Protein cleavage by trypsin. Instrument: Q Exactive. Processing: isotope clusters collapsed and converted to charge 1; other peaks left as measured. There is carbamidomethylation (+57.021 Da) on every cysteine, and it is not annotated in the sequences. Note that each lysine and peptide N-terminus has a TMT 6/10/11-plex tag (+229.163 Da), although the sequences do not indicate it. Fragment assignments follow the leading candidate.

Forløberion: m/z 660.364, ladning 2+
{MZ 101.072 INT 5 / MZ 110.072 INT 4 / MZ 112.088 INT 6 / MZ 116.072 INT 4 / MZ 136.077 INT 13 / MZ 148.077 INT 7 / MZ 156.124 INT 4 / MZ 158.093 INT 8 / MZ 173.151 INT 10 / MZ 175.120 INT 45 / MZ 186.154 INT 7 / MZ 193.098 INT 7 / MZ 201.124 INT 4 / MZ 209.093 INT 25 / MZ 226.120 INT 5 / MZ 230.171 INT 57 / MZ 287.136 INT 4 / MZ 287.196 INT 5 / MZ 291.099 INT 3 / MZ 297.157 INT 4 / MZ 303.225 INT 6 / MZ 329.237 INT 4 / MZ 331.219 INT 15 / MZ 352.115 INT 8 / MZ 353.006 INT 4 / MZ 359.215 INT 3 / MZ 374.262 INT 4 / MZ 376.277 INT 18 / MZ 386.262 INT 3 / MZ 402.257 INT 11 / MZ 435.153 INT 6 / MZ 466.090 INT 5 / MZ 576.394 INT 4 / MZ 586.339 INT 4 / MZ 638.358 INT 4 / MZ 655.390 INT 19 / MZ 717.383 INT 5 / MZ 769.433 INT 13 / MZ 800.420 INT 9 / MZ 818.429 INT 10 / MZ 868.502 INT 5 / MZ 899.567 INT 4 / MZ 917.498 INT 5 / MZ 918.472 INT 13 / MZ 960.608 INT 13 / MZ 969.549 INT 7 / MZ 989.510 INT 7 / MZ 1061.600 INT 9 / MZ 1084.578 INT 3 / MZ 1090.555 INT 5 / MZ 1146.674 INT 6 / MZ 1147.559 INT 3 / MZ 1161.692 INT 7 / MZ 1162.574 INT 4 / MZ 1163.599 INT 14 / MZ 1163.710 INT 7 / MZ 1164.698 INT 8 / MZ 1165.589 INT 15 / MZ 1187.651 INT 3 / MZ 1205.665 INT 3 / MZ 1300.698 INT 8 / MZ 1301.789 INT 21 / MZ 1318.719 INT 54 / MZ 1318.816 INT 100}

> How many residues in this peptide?
10 residues.

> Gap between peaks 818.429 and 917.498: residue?
The peaks are 99.069 apart, matching valine (V) with residue mass 99.068.

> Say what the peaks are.
230.171: cleaved tag
175.120: y1
331.219: b1
918.472: y8
402.257: b2
818.429: b6
800.420: b6-H2O
158.093: y1-NH3
989.510: y9
112.088: Imm-R-NH3
303.225: a1
917.498: b7
717.383: b5
586.339: b4
374.262: a2
287.136: y2-NH3

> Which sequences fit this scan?
TAPSMTVVER
Match confidence: firm
Could also be: none